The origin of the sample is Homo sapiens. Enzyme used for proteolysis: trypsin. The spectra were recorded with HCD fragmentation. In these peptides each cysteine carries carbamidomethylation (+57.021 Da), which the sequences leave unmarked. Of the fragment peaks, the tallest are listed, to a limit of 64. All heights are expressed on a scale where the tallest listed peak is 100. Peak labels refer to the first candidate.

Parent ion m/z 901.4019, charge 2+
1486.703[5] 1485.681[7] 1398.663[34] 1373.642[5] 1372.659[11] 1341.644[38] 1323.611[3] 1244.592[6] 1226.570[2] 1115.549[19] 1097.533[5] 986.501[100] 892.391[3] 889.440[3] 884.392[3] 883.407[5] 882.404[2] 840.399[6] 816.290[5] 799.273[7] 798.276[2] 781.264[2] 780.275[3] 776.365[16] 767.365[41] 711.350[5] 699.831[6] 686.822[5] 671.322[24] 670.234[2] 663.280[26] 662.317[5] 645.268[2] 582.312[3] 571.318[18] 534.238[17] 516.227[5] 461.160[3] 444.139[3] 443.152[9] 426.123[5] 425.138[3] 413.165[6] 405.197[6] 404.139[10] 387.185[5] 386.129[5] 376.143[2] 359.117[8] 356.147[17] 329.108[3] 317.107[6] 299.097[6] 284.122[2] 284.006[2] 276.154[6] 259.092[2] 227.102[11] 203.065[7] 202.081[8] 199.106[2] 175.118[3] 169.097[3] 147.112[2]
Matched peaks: 147.112 y1; 199.106 internal-PE-CO; 202.081 internal-SN; 203.065 b2; 227.102 internal-PE; 259.092 internal-EE; 276.154 y2; 284.122 internal-GPE; 299.097 b3-H2O; 317.107 b3; 376.143 a4; 386.129 b4-H2O; 387.185 y3-H2O; 404.139 b4; 405.197 y3; 413.165 internal-GPEE; 443.152 b5-H2O; 444.139 b5-NH3; 461.160 b5; 516.227 y4-H2O; 534.238 y4; 582.312 internal-PLLEE; 645.268 y5-H2O; 662.317 y11-H2O²⁺; 663.280 y5; 670.234 b7-NH3; 671.322 y11²⁺; 699.831 y12²⁺; 711.350 internal-PLLEEE; 776.365 y6; 799.273 b8-NH3; 816.290 b8; 889.440 y7; 892.391 parent-H2O²⁺; 986.501 y8; 1097.533 y9-H2O; 1115.549 y9; 1226.570 y10-H2O; 1244.592 y10; 1341.644 y11; 1398.663 y12; 1485.681 y13
Proposed peptide: DSNSGPEEPLLEEEEK
Probability correct: 99%
Could also be: none found
Mods: none
Molecular formula: C74H116N18O34
Monoisotopic mass: 1800.7901 Da
Precursor mass error: -0.5 ppm
Matched intensity: 74%
Organism: Homo sapiens
Residues the ladder does not order: D1-S2